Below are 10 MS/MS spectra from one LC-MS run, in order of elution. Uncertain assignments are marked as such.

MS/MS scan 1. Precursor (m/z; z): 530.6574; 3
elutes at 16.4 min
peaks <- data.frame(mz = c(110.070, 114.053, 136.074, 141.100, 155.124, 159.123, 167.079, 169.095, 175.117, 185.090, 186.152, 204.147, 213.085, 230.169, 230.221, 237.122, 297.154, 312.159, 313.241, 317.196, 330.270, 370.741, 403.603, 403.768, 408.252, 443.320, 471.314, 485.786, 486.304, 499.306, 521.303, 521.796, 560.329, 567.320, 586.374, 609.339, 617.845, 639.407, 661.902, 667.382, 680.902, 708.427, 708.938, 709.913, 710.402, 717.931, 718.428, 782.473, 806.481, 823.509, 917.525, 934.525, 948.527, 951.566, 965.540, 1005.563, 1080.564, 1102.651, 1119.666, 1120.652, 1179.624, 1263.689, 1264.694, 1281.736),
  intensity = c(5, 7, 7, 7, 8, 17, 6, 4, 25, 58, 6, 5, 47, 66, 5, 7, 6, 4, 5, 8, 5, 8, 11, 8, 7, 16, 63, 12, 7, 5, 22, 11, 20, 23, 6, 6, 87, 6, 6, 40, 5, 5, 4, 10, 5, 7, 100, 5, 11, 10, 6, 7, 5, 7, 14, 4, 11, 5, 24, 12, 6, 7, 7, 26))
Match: [+42.0106]-AK[+229.1629]PAQGAK[+229.1629]YR (near certain)
From protein: Annexin A6 (ANXA6, P08133)
Peaks accounted for: {"b2": 471.314, "y1": 175.117, "y8": 1119.666, "y8(2+)": 560.329, "a2": 443.320, "b6-H2O": 806.481, "y5": 823.509, "y6": 951.566, "b1": 114.053, "immonium Y": 136.074, "y6-NH3": 934.525, "b4": 639.407, "b9(2+)": 708.427, "int PAQGAK[+229.1629]": 782.473, "y7-NH3": 1005.563}

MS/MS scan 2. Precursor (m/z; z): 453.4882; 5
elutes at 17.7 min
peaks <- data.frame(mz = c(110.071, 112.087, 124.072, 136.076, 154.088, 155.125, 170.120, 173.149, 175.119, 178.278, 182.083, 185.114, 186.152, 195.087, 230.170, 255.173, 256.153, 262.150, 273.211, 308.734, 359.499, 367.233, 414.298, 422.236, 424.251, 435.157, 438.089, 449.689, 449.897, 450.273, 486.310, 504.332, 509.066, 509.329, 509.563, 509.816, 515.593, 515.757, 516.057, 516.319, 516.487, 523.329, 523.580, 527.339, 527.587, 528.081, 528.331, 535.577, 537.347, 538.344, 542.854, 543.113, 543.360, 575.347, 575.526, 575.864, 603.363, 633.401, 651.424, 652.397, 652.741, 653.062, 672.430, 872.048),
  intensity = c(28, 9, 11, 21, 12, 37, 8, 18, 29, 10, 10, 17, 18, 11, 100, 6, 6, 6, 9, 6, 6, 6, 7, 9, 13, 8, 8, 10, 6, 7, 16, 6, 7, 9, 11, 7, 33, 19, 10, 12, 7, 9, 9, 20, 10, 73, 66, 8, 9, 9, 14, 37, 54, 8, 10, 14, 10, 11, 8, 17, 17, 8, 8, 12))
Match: [+229.1629]-HGLYEK[+229.1629]K[+229.1629]K[+229.1629]TSR (very likely)
Peaks accounted for: {"whole tag": 230.170, "y1": 175.119, "immonium H": 110.071, "immonium Y": 136.076, "b2": 424.251, "immonium R-NH3": 112.087, "y2": 262.150, "b1": 367.233}

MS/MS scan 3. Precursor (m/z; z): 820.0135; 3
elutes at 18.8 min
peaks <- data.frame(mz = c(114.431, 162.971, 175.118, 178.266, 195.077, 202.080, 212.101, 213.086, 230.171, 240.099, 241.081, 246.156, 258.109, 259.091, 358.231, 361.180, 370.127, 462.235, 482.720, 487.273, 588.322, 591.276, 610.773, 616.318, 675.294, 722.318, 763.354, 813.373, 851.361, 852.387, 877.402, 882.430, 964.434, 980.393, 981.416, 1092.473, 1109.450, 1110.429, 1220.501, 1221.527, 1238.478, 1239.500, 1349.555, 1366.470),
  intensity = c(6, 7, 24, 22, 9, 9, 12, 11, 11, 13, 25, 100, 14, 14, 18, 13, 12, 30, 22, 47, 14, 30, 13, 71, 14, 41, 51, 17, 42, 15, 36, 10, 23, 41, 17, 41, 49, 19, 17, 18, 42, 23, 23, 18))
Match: [+229.1629]-QEEM[+15.9949]NSQQEEEEMETDAR (near certain)
From protein: Splicing factor 3B subunit 2 (SF3B2, Q13435)
Peaks accounted for: {"y2": 246.156, "b3": 616.318, "b4": 763.354, "y9": 1109.450, "b2": 487.273, "y7": 851.361, "y10": 1238.478, "b7": 1092.473, "y8": 980.393, "y6": 722.318, "b5": 877.402, "y4": 462.235, "y5": 591.276, "y1": 175.118, "b6": 964.434, "b1": 358.231, "y10-H2O": 1220.501, "a3": 588.322, "int QE": 258.109, "int QE-H2O": 240.099, "y3": 361.180, "whole tag": 230.171}

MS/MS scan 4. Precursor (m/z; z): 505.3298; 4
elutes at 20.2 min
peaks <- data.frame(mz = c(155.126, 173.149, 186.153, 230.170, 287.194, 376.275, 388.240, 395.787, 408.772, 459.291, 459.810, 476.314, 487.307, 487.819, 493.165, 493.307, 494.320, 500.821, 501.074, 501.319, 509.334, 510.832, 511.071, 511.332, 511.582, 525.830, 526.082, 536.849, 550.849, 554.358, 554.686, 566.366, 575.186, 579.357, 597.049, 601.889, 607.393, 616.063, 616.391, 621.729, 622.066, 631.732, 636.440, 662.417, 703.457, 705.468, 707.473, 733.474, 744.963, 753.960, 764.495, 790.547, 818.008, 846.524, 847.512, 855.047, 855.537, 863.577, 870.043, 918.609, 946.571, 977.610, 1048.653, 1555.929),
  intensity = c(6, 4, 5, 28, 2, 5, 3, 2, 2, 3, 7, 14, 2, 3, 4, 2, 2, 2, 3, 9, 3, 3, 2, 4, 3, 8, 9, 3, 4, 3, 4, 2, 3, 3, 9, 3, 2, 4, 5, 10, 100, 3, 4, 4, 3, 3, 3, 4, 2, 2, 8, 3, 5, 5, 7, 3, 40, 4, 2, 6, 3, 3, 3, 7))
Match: [+229.1629]-GTAK[+229.1629]ANVGAGK[+229.1629]K[+229.1629] (very likely)
Peaks accounted for: {"whole tag": 230.170, "b6(2+)": 501.319, "y5(2+)": 459.810, "y5": 918.609, "y1": 376.275, "b7(2+)": 550.849, "parent-NH3(4+)": 501.074, "b8(2+)": 579.357, "y3": 790.547, "b2": 388.240, "y8(2+)": 601.889, "y7(2+)": 566.366, "y3(2+)": 395.787, "b4(2+)": 408.772, "b1": 287.194, "parent-H2O(4+)": 500.821}

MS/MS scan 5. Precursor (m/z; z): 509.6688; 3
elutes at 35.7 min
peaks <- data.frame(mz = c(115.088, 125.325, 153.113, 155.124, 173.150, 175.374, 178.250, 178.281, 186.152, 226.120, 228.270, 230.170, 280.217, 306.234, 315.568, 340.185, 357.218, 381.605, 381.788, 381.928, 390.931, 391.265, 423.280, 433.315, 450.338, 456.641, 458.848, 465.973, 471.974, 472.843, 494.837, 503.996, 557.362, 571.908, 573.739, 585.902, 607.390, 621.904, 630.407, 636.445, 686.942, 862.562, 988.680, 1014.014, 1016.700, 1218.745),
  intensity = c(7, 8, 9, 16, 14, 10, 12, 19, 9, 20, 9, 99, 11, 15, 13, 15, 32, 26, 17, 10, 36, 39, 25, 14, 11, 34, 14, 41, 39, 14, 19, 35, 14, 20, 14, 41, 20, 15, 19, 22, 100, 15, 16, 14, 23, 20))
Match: [+229.1629]-K[+229.1629]K[+229.1629]PEPQL (likely)
Peaks accounted for: {"whole tag": 230.170, "b4(2+)": 585.902, "parent-NH3(3+)": 503.996, "y3": 357.218, "y3-NH3": 340.185, "b2(2+)": 472.843}

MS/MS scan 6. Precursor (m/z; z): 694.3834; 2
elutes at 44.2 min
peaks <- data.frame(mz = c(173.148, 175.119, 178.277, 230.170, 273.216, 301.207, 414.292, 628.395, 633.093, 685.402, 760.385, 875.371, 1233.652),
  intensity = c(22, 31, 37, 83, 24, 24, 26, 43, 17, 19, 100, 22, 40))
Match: [+229.1629]-ALVDGPCTQVR (very likely)
From protein: Large ribosomal subunit protein eL14 (RPL14, P50914)
Peaks accounted for: {"y7": 760.385, "whole tag": 230.170, "b4": 628.395, "y1": 175.119, "b2": 414.292, "a1": 273.216, "b1": 301.207, "b5": 685.402}

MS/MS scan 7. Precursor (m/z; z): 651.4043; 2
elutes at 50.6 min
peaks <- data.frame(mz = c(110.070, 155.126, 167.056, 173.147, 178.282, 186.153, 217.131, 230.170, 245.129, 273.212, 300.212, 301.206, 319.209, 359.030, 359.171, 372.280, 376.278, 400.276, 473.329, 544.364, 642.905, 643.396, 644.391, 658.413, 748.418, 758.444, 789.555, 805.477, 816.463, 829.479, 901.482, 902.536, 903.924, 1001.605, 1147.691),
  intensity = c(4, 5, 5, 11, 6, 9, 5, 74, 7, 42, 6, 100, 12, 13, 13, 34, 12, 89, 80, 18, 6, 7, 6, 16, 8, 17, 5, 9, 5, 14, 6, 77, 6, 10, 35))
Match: [+229.1629]-AVPFNAPK[+229.1629] (near certain)
From protein: Coiled-coil domain-containing protein 124 (CCDC124, Q96CT7)
Peaks accounted for: {"b1": 301.206, "b2": 400.276, "y2": 473.329, "y6": 902.536, "whole tag": 230.170, "a1": 273.212, "a2": 372.280, "y3": 544.364, "b5": 758.444, "y4": 658.413, "b6": 829.479, "int PFN": 359.171, "y1": 376.278, "y7": 1001.605, "y5": 805.477, "int PF": 245.129, "b4": 644.391}

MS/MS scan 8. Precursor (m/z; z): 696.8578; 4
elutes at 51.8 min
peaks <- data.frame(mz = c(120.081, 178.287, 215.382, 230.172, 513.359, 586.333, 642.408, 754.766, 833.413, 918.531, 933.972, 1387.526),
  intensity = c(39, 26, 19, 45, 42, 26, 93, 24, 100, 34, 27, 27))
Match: [+229.1629]-ALVEFESNPEETREPGSPPSVQR (toss-up)
Peaks accounted for: {"y15(2+)": 833.413, "b4": 642.408, "whole tag": 230.172, "b3": 513.359, "immonium F": 120.081, "b6": 918.531, "y5": 586.333}

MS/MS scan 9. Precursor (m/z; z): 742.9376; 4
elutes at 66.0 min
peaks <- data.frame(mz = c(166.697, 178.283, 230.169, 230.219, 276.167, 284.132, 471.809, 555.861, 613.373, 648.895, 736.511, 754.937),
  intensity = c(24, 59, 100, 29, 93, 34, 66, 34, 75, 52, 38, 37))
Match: [+229.1629]-QK[+229.1629]LNPADAPNPVVFVATK[+229.1629]DTR (very likely)
Peaks accounted for: {"whole tag": 230.169, "y2": 276.167, "b7(2+)": 613.373, "b4(2+)": 471.809, "b8(2+)": 648.895, "b6(2+)": 555.861}

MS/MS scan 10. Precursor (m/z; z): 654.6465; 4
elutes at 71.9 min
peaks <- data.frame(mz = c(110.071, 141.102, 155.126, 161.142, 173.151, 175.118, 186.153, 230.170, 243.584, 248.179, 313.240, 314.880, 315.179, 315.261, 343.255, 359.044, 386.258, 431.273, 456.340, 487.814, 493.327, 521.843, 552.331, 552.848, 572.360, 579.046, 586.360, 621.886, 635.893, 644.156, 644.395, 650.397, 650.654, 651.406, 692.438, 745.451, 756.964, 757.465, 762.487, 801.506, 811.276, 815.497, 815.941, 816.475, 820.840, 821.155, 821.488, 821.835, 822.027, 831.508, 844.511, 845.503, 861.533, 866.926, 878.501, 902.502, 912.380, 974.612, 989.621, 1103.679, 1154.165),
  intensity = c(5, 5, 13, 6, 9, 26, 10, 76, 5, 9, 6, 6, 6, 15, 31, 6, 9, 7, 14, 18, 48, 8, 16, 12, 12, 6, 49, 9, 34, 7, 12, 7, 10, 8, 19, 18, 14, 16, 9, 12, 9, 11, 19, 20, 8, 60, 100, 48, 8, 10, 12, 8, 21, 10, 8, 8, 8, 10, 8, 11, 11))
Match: [+229.1629]-LIK[+229.1629]GDGEVLEEIVTK[+229.1629]ER (near certain)
Peaks accounted for: {"b11(2+)": 821.488, "whole tag": 230.170, "b7(2+)": 586.360, "b5(2+)": 493.327, "b8(2+)": 635.893, "b1": 343.255, "y1": 175.118, "y5": 861.533, "b9(2+)": 692.438, "y6(2+)": 487.814, "y4-NH3": 745.451, "y7(2+)": 552.331, "b10(2+) 13C": 757.465, "a1": 315.261, "b2": 456.340, "b10(2+)": 756.964, "y3-NH3": 644.395, "y5-NH3": 844.511, "y7": 1103.679, "y6": 974.612, "parent-NH3(4+) 13C": 650.654, "b6(2+)": 521.843, "parent-NH3(4+)": 650.397, "y5(2+)": 431.273}

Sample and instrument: The study's record names Homo sapiens and Rattus norvegicus. The protein sample was treated with Arg-C for digestion. Spectra from Orbitrap Fusion Lumos, fragmentation method HCD.